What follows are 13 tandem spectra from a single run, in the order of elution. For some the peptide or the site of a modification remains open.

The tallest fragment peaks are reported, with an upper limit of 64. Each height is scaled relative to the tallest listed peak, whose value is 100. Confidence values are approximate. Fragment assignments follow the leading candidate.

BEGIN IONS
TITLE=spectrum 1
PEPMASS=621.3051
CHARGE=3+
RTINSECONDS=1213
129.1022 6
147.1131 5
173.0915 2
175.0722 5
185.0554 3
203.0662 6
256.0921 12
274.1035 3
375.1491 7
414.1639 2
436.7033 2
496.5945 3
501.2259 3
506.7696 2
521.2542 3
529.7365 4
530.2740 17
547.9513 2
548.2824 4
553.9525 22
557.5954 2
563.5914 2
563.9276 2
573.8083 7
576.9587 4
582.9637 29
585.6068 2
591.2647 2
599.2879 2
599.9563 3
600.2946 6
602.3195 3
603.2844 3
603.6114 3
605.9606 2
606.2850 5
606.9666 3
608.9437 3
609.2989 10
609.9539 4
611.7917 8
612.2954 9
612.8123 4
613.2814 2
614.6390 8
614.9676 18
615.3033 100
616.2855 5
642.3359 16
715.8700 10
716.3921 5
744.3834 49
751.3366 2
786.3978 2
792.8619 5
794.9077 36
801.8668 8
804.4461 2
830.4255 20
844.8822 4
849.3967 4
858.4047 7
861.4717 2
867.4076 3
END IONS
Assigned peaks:
147.1131	y_1 +K
804.4461	y_8
861.4717	y_9 +G
573.8083	y_11^2 +RE
642.3359	y_12^2 +H
715.8700	y_13^2 +F
744.3834	y_14^2 +G
794.9077	y_15^2 +T
530.2740	y_15^3
830.4255	y_16^2 +A
553.9525	y_16^3
582.9637	y_17^3 +S
203.0662	b_2 +DS
274.1035	b_3 +A
375.1491	b_4 +T
436.7033	b_8^2
501.2259	b_9^2 +E
529.7365	b_10^2 +G
751.3366	b_15^2
801.8668	b_16^2 +T
858.4047	b_17^2 +L
129.1022	y_1-H2O
786.3978	y_15-NH3^2
185.0554	b_2-H2O
256.0921	b_3-H2O
414.1639	b_5-H2O
792.8619	b_16-H2O^2
849.3967	b_17-H2O^2
175.0722	a_2
615.3033	precursor-H2O^3
173.0915	internal AT
Top candidate: DSATGFHREGPTSSATLK 99%
Modified residues: none
Mass error: -1.7 ppm

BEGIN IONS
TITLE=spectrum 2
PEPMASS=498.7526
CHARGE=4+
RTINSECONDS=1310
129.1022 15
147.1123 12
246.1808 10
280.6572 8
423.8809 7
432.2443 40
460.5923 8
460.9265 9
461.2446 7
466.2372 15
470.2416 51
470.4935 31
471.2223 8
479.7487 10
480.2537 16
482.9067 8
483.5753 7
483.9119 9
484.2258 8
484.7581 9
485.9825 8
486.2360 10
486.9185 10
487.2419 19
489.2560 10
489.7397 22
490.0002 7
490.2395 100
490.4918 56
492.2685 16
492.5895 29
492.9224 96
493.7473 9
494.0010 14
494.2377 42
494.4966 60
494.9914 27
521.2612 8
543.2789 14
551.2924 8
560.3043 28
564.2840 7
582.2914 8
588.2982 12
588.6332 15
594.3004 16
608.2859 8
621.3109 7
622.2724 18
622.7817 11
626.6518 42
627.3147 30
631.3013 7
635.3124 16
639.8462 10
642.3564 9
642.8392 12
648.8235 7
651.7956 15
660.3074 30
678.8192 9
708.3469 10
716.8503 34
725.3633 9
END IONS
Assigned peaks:
147.1123	y_1 +K
246.1808	y_2 +V
432.2443	y_4 +GE
560.3043	y_5 +Q
280.6572	y_5^2
551.2924	y_15^3
594.3004	y_16^3 +E
626.6518	y_17^3 +P
470.2416	y_17^4
660.3074	b_12^2
716.8503	b_13^2 +L
129.1022	y_1-H2O
543.2789	y_5-NH3
651.7956	b_12-NH3^2
494.4966	precursor-NH3^4
470.4935	y_17^4 M+1
Top candidate: NPENEQHRLGSGLQGEVK 90%
Modified residues: none
Mass error: -0.4 ppm

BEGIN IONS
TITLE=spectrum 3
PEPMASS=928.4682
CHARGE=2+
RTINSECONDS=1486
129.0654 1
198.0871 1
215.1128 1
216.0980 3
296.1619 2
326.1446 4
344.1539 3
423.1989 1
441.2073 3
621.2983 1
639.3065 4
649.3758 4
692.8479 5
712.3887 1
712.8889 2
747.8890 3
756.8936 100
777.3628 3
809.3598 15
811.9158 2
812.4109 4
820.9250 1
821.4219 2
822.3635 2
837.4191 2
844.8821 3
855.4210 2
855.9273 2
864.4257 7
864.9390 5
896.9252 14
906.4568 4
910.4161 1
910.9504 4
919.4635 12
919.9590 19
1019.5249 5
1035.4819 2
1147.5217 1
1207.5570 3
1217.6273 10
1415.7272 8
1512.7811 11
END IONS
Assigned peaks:
649.3758	y_5
1019.5249	y_9
1217.6273	y_11 +PT
1415.7272	y_13 +PT
1512.7811	y_14 +P
756.8936	y_14^2
820.9250	y_15^2 +Q
864.4257	y_16^2 +S
129.0654	b_2 +GA
216.0980	b_3 +S
344.1539	b_4 +Q
441.2073	b_5 +P
639.3065	b_7 +PT
837.4191	b_9 +PT
1207.5570	b_13
855.4210	b_17^2
747.8890	y_14-H2O^2
811.9158	y_15-H2O^2
812.4109	y_15-NH3^2
855.9273	y_16-NH3^2
198.0871	b_3-H2O
326.1446	b_4-H2O
423.1989	b_5-H2O
621.2983	b_7-H2O
919.4635	precursor-H2O^2
919.9590	precursor-NH3^2
296.1619	internal PPT
821.4219	y_15^2 M+1
Top candidate: GASQPPTPTPASDAFQRK 90%
Modified residues: none
Mass error: -0.3 ppm

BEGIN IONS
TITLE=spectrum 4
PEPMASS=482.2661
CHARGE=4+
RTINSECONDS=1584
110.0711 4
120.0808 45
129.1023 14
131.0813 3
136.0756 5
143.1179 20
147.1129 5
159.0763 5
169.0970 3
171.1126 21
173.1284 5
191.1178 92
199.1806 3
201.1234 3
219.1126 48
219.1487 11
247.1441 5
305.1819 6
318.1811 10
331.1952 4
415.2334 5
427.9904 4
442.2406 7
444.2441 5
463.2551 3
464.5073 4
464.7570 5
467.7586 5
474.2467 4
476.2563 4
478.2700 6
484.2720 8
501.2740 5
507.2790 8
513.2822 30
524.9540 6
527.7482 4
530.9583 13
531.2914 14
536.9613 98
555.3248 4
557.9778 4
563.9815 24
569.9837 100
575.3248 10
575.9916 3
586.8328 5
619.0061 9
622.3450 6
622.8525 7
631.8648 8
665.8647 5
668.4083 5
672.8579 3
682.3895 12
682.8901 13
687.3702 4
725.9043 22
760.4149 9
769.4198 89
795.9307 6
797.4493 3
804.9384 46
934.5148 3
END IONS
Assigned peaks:
147.1129	y_1 +K
305.1819	y_3 +TG
442.2406	y_4 +H
555.3248	y_5 +I
668.4083	y_6 +I
797.4493	y_7 +E
934.5148	y_8 +H
467.7586	y_8^2
575.3248	y_10^2 +SK
631.8648	y_11^2 +L
682.3895	y_12^2 +T
725.9043	y_13^2 +S
484.2720	y_13^3
769.4198	y_14^2 +S
513.2822	y_14^3
804.9384	y_15^2 +A
536.9613	y_15^3
569.9837	y_16^3 +V
619.0061	y_17^3 +F
464.5073	y_17^4
219.1126	b_2 +AF
318.1811	b_3 +V
129.1023	y_1-H2O
622.8525	y_11-H2O^2
760.4149	y_14-H2O^2
795.9307	y_15-H2O^2
191.1178	a_2
131.0813	internal AS-CO
143.1179	internal VA-CO
159.0763	internal AS
171.1126	internal VA
173.1284	internal LS-CO
201.1234	internal LS
219.1487	internal FV-CO
247.1441	internal FV
110.0711	imm H
120.0808	imm F
464.7570	y_17^4 M+1
682.8901	y_12^2 M+1
Top candidate: AFVASSTLSKHEIIHTGK 99%
Modified residues: none
Mass error: -0.9 ppm

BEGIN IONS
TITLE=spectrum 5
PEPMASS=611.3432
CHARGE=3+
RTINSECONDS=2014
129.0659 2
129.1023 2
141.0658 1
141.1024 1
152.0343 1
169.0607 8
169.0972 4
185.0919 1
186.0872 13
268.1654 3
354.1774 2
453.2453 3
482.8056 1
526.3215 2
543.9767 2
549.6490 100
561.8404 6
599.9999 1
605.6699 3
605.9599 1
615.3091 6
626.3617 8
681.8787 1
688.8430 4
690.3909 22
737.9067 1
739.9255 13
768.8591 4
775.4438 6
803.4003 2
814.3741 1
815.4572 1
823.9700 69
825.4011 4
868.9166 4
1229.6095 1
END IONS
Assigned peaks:
482.8056	y_9^2
526.3215	y_10^2 +S
561.8404	y_11^2 +A
626.3617	y_12^2 +E
690.3909	y_13^2 +Q
739.9255	y_14^2 +V
775.4438	y_15^2 +A
823.9700	y_16^2 +P
549.6490	y_16^3
186.0872	b_2 +GQ
354.1774	b_4 +PA
453.2453	b_5 +V
681.8787	y_13-NH3^2
815.4572	y_16-NH3^2
169.0607	b_2-NH3
605.6699	precursor-NH3^3
141.1024	internal PA-CO
169.0972	internal PA
185.0919	internal SP
268.1654	internal PAV
Top candidate: GQPAVQEASPGVLLRGPR 90%
Modified residues: none
Mass error: +0.7 ppm

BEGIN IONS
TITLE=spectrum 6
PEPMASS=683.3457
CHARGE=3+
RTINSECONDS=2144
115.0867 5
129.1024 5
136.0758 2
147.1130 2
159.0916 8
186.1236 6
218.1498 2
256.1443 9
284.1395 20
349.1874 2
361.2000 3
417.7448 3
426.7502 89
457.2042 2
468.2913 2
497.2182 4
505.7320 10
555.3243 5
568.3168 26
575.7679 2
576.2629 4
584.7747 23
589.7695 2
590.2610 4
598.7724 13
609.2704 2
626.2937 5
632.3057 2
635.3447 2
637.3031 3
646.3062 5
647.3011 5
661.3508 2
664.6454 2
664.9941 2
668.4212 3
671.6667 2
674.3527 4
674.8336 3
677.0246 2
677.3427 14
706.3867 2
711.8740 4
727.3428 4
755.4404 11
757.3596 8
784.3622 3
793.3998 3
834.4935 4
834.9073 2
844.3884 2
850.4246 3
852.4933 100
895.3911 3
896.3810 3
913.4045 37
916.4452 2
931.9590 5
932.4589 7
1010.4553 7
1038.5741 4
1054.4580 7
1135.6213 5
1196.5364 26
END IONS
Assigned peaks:
147.1130	y_1 +K
218.1498	y_2 +A
468.2913	y_4 +HL
555.3243	y_5 +S
755.4404	y_7 +SI
852.4933	y_8 +P
426.7502	y_8^2
1038.5741	y_9 +W
1135.6213	y_10 +P
568.3168	y_10^2
661.3508	y_12^2 +GE
711.8740	y_13^2 +T
793.3998	y_14^2 +Y
850.4246	y_15^2 +N
931.9590	y_16^2 +Y
186.1236	b_2 +GK
349.1874	b_3 +Y
626.2937	b_5 +NY
727.3428	b_6 +T
784.3622	b_7 +G
913.4045	b_8 +E
457.2042	b_8^2
1010.4553	b_9 +P
505.7320	b_9^2
1196.5364	b_10 +W
598.7724	b_10^2
647.3011	b_11^2 +P
129.1024	y_1-H2O
417.7448	y_8-H2O^2
609.2704	b_5-NH3
895.3911	b_8-H2O
896.3810	b_8-NH3
497.2182	b_9-NH3^2
589.7695	b_10-H2O^2
590.2610	b_10-NH3^2
677.3427	precursor-H2O^3
256.1443	internal PW-CO
284.1395	internal PW
136.0758	imm Y
159.0916	imm W
932.4589	y_16^2 M+1
Top candidate: GKYNYTGEPWPSISHLAK 99%
Modified residues: none
Mass error: -0.5 ppm

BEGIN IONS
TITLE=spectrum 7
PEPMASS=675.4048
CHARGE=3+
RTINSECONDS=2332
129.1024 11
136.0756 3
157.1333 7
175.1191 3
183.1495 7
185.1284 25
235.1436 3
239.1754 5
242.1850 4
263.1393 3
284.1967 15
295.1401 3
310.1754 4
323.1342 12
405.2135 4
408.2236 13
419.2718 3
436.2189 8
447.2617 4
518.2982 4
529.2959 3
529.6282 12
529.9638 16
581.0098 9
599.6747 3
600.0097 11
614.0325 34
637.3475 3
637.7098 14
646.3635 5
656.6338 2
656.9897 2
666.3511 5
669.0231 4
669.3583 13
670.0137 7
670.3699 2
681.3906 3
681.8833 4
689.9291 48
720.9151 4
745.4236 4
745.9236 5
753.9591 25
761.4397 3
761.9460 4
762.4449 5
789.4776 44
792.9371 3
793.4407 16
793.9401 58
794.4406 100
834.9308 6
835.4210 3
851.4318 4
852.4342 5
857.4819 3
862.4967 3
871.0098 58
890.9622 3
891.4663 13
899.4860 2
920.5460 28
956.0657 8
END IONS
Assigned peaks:
175.1191	y_1 +R
689.9291	y_12^2
753.9591	y_13^2 +Q
789.4776	y_14^2 +A
871.0098	y_15^2 +Y
581.0098	y_15^3
920.5460	y_16^2 +V
614.0325	y_16^3
956.0657	y_17^2 +A
637.7098	y_17^3
185.1284	b_2 +IA
284.1967	b_3 +V
447.2617	b_4 +Y
518.2982	b_5 +A
862.4967	y_15-NH3^2
157.1333	a_2
405.2135	internal AVYA
136.0756	imm Y
Top candidate: IAVYAQPIISKARPDLLR 90%
Modified residues: none
Mass error: -0.8 ppm

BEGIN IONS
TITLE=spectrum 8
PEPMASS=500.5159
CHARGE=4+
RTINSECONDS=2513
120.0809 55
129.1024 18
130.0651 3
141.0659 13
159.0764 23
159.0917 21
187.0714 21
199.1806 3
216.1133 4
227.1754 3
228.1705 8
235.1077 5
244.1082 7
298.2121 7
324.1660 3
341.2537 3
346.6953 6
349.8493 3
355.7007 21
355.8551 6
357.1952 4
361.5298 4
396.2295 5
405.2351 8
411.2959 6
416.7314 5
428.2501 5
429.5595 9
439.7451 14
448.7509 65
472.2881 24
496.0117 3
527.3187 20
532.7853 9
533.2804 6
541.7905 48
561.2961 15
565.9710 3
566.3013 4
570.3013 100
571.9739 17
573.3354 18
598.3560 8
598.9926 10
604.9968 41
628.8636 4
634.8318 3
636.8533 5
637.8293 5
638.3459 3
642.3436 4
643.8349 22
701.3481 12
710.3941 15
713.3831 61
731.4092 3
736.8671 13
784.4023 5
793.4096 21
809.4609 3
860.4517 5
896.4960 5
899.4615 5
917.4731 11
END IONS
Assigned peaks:
472.2881	y_4
573.3354	y_5 +T
710.3941	y_6 +H
355.7007	y_6^2
809.4609	y_7 +V
405.2351	y_7^2
896.4960	y_8 +S
448.7509	y_8^2
541.7905	y_9^2 +W
361.5298	y_9^3
570.3013	y_10^2 +G
643.8349	y_11^2 +F
429.5595	y_11^3
701.3481	y_12^2 +D
736.8671	y_13^2 +A
793.4096	y_14^2 +I
571.9739	y_15^3 +K
604.9968	y_16^3 +V
187.0714	b_2 +GE
527.3187	b_5 +VKI
598.3560	b_6 +A
713.3831	b_7 +D
357.1952	b_7^2
860.4517	b_8 +F
917.4731	b_9 +G
346.6953	y_6-H2O^2
439.7451	y_8-H2O^2
532.7853	y_9-H2O^2
533.2804	y_9-NH3^2
561.2961	y_10-H2O^2
634.8318	y_11-H2O^2
784.4023	y_14-H2O^2
899.4615	b_9-H2O
159.0764	a_2
496.0117	precursor-H2O^4
216.1133	internal GW-CO
228.1705	internal VK
244.1082	internal GW
324.1660	internal SVH
341.2537	internal VKI
428.2501	internal KIAD
120.0809	imm F
159.0917	imm W
Top candidate: GEVKIADFGWSVHTPSLR 99%
Modified residues: none
Mass error: +1.1 ppm

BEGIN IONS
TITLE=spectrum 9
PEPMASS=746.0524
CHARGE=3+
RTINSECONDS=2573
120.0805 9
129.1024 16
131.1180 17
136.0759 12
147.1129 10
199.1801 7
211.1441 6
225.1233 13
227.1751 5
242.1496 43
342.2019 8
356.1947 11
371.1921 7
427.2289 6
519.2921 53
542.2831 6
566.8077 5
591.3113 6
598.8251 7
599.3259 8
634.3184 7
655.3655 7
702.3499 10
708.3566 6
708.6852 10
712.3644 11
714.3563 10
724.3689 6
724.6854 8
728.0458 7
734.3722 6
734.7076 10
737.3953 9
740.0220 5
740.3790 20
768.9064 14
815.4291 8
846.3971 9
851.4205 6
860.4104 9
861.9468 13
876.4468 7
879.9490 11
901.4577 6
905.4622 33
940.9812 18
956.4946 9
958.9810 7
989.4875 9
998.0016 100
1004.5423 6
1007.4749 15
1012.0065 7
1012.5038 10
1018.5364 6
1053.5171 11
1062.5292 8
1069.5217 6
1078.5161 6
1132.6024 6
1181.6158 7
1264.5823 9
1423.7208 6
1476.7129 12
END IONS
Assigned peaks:
147.1129	y_1 +K
519.2921	y_4 +PFQ
634.3184	y_5 +D
876.4468	y_7 +LE
1004.5423	y_8 +K
1132.6024	y_9 +Q
566.8077	y_9^2
1423.7208	y_11 +YQ
712.3644	y_11^2
768.9064	y_12^2 +I
861.9468	y_13^2 +W
905.4622	y_14^2 +S
940.9812	y_15^2 +A
998.0016	y_16^2 +N
708.3566	y_17^3 +Q
242.1496	b_2 +LQ
356.1947	b_3 +N
427.2289	b_4 +A
737.3953	b_12^2
129.1024	y_1-H2O
989.4875	y_16-NH3^2
1053.5171	y_17-NH3^2
225.1233	b_2-NH3
740.3790	precursor-NH3^3
120.0805	imm F
136.0759	imm Y
708.6852	y_17^3 M+1
Top candidate: LQNASWIYQQKLEDPFQK 99%
Modified residues: none
Mass error: +1.3 ppm

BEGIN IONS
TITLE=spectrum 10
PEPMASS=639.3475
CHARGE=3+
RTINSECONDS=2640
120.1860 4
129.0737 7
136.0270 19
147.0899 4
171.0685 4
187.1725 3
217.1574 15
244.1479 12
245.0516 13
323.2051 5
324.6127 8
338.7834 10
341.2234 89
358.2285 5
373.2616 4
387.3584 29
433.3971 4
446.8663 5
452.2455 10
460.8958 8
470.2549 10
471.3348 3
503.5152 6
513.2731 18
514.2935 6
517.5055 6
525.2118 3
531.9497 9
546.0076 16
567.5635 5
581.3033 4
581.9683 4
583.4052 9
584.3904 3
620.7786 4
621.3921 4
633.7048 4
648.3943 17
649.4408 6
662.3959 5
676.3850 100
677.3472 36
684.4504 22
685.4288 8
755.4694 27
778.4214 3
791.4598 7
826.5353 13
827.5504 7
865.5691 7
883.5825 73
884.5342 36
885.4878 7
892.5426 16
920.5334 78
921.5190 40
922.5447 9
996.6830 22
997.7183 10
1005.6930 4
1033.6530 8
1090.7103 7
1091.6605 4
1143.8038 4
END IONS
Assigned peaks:
341.2234	y_3 +PPK
470.2549	y_4 +E
513.2731	b_5
581.3033	b_11^2
323.2051	y_3-H2O
452.2455	y_4-H2O
778.4214	y_15-H2O^2
Top candidate: REGIGYPFLGAATIEPPK 60%

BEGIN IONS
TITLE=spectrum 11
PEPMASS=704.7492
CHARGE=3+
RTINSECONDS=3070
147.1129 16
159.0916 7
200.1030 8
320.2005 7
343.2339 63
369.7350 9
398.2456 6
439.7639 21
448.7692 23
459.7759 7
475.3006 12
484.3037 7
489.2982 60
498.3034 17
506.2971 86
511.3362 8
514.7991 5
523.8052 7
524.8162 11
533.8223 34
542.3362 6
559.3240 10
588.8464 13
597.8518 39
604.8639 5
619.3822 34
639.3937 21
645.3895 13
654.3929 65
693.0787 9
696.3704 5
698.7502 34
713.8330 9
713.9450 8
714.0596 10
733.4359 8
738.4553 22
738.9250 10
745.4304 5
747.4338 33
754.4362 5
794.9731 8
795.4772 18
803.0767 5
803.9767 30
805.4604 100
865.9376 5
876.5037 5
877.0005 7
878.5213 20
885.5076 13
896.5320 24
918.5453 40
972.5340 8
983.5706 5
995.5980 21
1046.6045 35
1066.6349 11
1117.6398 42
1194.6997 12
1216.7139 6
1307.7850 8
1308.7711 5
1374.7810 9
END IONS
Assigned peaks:
147.1129	y_1 +K
343.2339	y_3 +PV
506.2971	y_4 +Y
619.3822	y_5 +I
805.4604	y_6 +W
918.5453	y_7 +L
459.7759	y_7^2
1046.6045	y_8 +Q
523.8052	y_8^2
1117.6398	y_9 +A
559.3240	y_9^2
1216.7139	y_10 +V
1374.7810	y_12 +GT
511.3362	b_4
639.3937	b_5 +Q
320.2005	b_5^2
738.4553	b_6 +V
369.7350	b_6^2
795.4772	b_7 +G
398.2456	b_7^2
896.5320	b_8 +T
448.7692	b_8^2
995.5980	b_9 +V
498.3034	b_9^2
1066.6349	b_10 +A
533.8223	b_10^2
1194.6997	b_11 +Q
597.8518	b_11^2
1307.7850	b_12 +L
654.3929	b_12^2
747.4338	b_13^2 +W
803.9767	b_14^2 +I
885.5076	b_15^2 +Y
983.5706	b_17^2 +PV
878.5213	b_8-H2O
439.7639	b_8-H2O^2
489.2982	b_9-H2O^2
524.8162	b_10-H2O^2
588.8464	b_11-H2O^2
645.3895	b_12-H2O^2
738.9250	b_13-NH3^2
794.9731	b_14-H2O^2
876.5037	b_15-H2O^2
877.0005	b_15-NH3^2
698.7502	precursor-H2O^3
200.1030	internal AQ
159.0916	imm W
Top candidate: RLLQQVGTVAQLWIYPVK 99%
Modified residues: none
Mass error: +0.1 ppm

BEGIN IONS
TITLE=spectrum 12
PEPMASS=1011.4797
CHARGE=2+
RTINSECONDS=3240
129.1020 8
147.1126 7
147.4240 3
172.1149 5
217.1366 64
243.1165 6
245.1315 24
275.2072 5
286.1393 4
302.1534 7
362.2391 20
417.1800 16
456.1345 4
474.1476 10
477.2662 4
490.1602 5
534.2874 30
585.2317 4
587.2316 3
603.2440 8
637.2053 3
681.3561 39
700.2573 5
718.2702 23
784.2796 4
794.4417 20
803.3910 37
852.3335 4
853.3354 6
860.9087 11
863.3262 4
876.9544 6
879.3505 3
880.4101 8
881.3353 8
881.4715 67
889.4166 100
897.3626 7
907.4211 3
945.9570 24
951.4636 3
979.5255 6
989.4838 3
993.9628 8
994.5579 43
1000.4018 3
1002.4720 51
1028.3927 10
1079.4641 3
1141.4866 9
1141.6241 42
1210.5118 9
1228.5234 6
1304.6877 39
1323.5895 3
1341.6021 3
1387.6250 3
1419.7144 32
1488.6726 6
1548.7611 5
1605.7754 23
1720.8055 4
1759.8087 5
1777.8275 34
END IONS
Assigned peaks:
147.1126	y_1 +K
275.2072	y_2 +K
362.2391	y_3 +S
477.2662	y_4 +D
534.2874	y_5 +G
681.3561	y_6 +F
794.4417	y_7 +L
881.4715	y_8 +S
994.5579	y_9 +L
1141.6241	y_10 +F
1304.6877	y_11 +Y
1419.7144	y_12 +D
1548.7611	y_13 +E
1605.7754	y_14 +G
803.3910	y_14^2
1720.8055	y_15 +D
860.9087	y_15^2
1777.8275	y_16 +G
889.4166	y_16^2
945.9570	y_17^2 +I
245.1315	b_2 +MI
302.1534	b_3 +G
417.1800	b_4 +D
603.2440	b_6 +GE
718.2702	b_7 +D
881.3353	b_8 +Y
1028.3927	b_9 +F
1141.4866	b_10 +L
1228.5234	b_11 +S
1341.6021	b_12 +L
1488.6726	b_13 +F
129.1020	y_1-H2O
1759.8087	y_16-H2O
880.4101	y_16-H2O^2
585.2317	b_6-H2O
700.2573	b_7-H2O
863.3262	b_8-H2O
1210.5118	b_11-H2O
1323.5895	b_12-H2O
217.1366	a_2
853.3354	a_8
1000.4018	a_9
1002.4720	precursor-H2O^2
286.1393	internal IGD
Top candidate: MIGDGEDYFLSLFGDSKK 99%
Modified residues: none
Mass error: -0.2 ppm

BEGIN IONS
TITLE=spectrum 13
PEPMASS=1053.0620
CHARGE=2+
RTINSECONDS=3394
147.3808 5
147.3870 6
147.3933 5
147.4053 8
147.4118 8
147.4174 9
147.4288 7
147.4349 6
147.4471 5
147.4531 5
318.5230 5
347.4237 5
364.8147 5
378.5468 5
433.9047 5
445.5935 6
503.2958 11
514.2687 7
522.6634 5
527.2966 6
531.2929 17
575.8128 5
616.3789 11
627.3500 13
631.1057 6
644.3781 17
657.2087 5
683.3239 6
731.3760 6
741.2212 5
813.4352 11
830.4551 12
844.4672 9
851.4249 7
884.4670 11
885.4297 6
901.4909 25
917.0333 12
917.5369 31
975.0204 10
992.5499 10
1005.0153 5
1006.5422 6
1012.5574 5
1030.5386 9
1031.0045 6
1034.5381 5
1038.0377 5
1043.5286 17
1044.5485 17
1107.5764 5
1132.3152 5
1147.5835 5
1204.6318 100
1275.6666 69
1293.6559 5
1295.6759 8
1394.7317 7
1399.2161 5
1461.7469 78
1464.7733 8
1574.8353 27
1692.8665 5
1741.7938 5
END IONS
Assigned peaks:
503.2958	y_4
616.3789	y_5 +L
992.5499	y_8 +VYN
1107.5764	y_9 +D
1204.6318	y_10 +P
1275.6666	y_11 +A
1461.7469	y_12 +W
731.3760	y_12^2
1574.8353	y_13 +L
844.4672	y_14^2 +L
975.0204	y_16^2 +FN
531.2929	b_5
644.3781	b_6 +L
830.4551	b_7 +W
901.4909	b_8 +A
514.2687	b_5-NH3
627.3500	b_6-NH3
813.4352	b_7-NH3
884.4670	b_8-NH3
1044.5485	precursor-NH3^2
527.2966	internal NLLW
Top candidate: GVFNLLWAPDVYNLAERK 99%
Modified residues: none
Mass error: -0.5 ppm

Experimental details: Sample details: run type: standard. The peptide ions were fragmented by HCD. The sample consists of synthetic peptides.